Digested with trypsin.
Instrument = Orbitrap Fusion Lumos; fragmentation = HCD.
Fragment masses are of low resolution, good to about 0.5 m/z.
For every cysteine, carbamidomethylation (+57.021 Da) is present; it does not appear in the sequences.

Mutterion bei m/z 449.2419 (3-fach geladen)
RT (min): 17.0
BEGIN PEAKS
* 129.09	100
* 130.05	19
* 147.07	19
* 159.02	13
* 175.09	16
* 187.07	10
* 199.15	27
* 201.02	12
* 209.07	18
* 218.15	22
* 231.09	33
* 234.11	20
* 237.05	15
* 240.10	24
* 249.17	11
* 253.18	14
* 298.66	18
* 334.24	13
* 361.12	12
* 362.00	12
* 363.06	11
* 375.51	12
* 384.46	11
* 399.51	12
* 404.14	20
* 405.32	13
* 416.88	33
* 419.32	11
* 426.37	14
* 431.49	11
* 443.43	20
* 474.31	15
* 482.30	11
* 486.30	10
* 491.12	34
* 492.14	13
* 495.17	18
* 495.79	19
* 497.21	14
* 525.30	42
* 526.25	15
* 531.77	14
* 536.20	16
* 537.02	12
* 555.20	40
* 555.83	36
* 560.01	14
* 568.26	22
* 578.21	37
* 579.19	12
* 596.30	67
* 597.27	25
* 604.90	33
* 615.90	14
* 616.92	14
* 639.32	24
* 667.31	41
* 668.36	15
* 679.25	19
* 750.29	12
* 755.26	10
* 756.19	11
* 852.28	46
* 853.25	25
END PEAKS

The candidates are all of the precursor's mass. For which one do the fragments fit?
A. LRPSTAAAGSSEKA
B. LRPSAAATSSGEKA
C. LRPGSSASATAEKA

LRPSAAATSSGEKA, listed as B.

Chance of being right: 0.99
Marked peaks:
- y_2-NH3, 201.02
- y_2, 218.15
- b_6 2+, 298.66
- b_7 2+, 334.24
- y_4, 404.14
- precursor-H2O 3+, 443.43
- y_5, 491.12
- y_5 isotope, 492.14
- a_5, 497.21
- b_5, 525.30
- b_5 isotope, 526.25
- b_12-H2O 2+, 555.83
- a_6, 568.26
- y_6, 578.21
- y_6 isotope, 579.19
- b_6, 596.30
- b_6 isotope, 597.27
- y_13 2+, 616.92
- b_7, 667.31
- b_7 isotope, 668.36
- y_7, 679.25
- y_8, 750.29